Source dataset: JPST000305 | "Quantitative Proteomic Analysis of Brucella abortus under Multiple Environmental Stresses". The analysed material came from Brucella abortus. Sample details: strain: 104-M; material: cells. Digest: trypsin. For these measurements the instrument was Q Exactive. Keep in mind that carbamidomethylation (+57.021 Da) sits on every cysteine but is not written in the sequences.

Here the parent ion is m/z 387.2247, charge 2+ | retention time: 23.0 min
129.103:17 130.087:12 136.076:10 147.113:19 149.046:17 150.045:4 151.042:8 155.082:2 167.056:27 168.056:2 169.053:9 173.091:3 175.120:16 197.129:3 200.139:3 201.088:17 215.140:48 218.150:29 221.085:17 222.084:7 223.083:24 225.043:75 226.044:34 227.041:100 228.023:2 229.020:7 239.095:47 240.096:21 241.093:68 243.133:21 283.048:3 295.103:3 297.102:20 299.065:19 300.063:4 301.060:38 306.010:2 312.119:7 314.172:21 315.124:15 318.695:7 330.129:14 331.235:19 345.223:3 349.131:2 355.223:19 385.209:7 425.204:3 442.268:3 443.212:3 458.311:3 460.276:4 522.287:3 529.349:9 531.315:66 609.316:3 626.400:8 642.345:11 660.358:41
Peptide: LEAELAK, secure
PTMs: none | Elemental formula: C34H60N8O12 | Calculated mass: 772.4331 Da | Mass error: +2.3 ppm | Intensity explained: 34% | Source protein: ATP synthase protein I (BruAb1_0406, Q57EY1) | Position in protein: 33-39 | Protein's organism: Brucella abortus | Observed mass: 772.435 Da | Stretches of unproven order: none
Peak labels:
531.32: y5
215.14: a2
660.36: y6
218.15: y2
243.13: b2
314.17: b3
147.11: y1
331.24: y3
129.10: y1-H2O
330.13: int EAE
130.09: y1-NH3
642.35: y6-H2O
312.12: int EAE-H2O
385.21: int AELA
460.28: y4
200.14: y2-H2O
425.20: b4-H2O
443.21: b4
442.27: y4-H2O